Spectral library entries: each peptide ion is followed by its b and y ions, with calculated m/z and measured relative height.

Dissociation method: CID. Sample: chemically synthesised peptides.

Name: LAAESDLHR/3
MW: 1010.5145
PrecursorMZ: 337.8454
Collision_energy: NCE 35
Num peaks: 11
175.1190 2 y(1)
185.1284 14 b(2)
213.1346 8 y(3)++
312.1779 2 y(2)
314.1641 3 y(5)++
378.6854 3 y(6)++
385.2082 1 b(4)
414.2039 100 y(7)++
449.7225 27 y(8)++
587.2672 2 b(6)
627.3209 2 y(5)

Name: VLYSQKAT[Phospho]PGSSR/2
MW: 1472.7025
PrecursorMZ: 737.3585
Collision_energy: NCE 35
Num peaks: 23
213.1598 1 b(2)
262.1510 2 y(2)
349.1830 3 y(3)
376.2231 2 b(3)
378.1578 1 y(7)++
406.2045 2 y(4)
442.2053 1 y(8)++
463.2551 1 b(4)
486.2335 3 b(8)++
503.2572 100 y(5)
506.2346 1 y(9)++
534.7599 2 b(9)++
549.7506 5 y(10)++
591.3137 6 b(5)
631.2823 16 y(11)++
684.2712 9 y(6)
719.4086 42 b(6)
755.3083 6 y(7)
790.4457 7 b(7)
883.4033 6 y(8)
971.4598 5 b(8)
1098.4939 4 y(10)
1261.5573 3 y(11)

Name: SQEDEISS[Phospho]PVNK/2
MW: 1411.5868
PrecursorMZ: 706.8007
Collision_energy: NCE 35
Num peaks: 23
216.0979 22 b(2)
261.1557 35 y(2)
345.1405 20 b(3)
356.1573 6 y(6)++
360.2242 4 y(3)
412.6993 1 y(7)++
457.2769 100 y(4)
460.1674 27 b(4)
477.2206 2 y(8)++
534.7341 2 y(9)++
589.2100 48 b(5)
599.2554 6 y(10)++
624.2753 88 y(5)
663.2847 27 y(11)++
711.3073 6 y(6)
789.3261 38 b(7)
824.3914 90 y(7)
953.4340 31 y(8)
956.3245 5 b(8)
1068.4609 54 y(9)
1152.4457 12 b(10)
1197.5035 47 y(10)
1266.4885 13 b(11)

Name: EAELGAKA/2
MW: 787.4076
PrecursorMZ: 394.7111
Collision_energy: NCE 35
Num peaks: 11
201.0870 4 b(2)
218.1499 60 y(2)
289.1870 12 y(3)
294.6712 4 y(6)++
330.1296 3 b(3)
346.2085 100 y(4)
350.1872 7 b(7)++
459.2926 21 y(5)
571.2722 1 b(6)
588.3351 7 y(6)
699.3672 3 b(7)

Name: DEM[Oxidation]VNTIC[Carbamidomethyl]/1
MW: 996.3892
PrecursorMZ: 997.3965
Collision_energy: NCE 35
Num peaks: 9
392.1122 5 b(3)
491.1806 5 b(4)
507.2232 5 y(4)
605.2236 8 b(5)
606.2916 3 y(5)
706.2712 27 b(6)
753.3270 5 y(6)
819.3553 100 b(7)
882.3696 2 y(7)

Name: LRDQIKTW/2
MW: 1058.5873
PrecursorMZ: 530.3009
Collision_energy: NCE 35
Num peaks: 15
205.0972 19 y(1)
257.1426 4 b(4)++
270.1924 4 b(2)
306.1448 37 y(2)
377.7321 5 b(6)++
385.2194 11 b(3)
428.2560 82 b(7)++
434.2398 11 y(3)
473.7589 2 y(7)++
513.2780 37 b(4)
626.3621 27 b(5)
675.3824 3 y(5)
754.4570 100 b(6)
790.4094 3 y(6)
855.5047 9 b(7)